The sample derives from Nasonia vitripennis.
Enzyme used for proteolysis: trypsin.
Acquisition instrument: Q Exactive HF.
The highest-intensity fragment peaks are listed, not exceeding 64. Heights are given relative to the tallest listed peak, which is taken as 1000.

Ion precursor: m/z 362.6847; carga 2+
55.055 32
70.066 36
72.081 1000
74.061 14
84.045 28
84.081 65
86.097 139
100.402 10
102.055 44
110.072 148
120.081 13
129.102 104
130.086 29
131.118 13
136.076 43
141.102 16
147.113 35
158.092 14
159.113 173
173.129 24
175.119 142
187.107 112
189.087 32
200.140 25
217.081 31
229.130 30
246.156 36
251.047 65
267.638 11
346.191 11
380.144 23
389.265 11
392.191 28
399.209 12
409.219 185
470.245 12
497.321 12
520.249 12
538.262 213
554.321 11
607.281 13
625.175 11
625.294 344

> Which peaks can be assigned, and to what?
  147.11 y1
  538.26 y5
  625.29 y6
  187.11 b2
  129.10 y1-H2O
  130.09 y1-NH3
  607.28 y6-H2O
  159.11 a2
  72.08 Imm-V
  84.08 Imm-K-NH3
  136.08 Imm-Y

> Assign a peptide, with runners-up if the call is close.
VSGNGYK
Conf.: 85%

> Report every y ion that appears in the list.
y1, y5 and y6.

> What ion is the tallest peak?
The peak at m/z 72.081 is the ion Imm-V, which here means the immonium ion of valine.

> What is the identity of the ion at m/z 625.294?
The signal at m/z 625.294 corresponds to y6, namely the last 6 residues (SGNGYK), charge 1+.

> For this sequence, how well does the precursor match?
Theory gives m/z 362.6849; the error is then -0.4 ppm.